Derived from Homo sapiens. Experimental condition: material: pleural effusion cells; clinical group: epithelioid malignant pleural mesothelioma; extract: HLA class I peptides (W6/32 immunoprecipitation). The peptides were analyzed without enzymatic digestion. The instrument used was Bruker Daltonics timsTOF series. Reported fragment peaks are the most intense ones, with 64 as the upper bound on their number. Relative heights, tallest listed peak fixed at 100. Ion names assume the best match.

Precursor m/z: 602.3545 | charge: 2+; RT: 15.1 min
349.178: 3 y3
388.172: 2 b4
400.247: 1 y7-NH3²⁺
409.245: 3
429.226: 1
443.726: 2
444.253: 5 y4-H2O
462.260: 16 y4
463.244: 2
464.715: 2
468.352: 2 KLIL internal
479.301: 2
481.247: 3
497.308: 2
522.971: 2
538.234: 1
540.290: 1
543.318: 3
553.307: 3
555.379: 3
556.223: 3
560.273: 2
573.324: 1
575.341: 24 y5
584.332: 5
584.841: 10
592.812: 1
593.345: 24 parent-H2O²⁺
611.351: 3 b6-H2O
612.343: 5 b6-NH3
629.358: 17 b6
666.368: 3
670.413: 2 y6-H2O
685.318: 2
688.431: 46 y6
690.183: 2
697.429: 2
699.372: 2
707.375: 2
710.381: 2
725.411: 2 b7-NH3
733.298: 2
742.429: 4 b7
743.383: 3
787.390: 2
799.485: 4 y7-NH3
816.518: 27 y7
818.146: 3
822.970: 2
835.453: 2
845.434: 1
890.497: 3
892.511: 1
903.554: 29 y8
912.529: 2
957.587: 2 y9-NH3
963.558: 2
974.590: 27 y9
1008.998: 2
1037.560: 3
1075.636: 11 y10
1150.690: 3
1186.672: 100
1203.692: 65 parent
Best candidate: QTASKLILSSR
Confidence: high
Formula: C51H94N16O17
Calculated mass: 1202.6983 Da
Mass error: -3.2 ppm
Intensity explained: 62%
Backbone bonds with an ion: 8 of 10
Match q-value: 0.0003
Protein match: DmX-like protein 2 (DMXL2, Q8TDJ6)
Protein positions: 965-975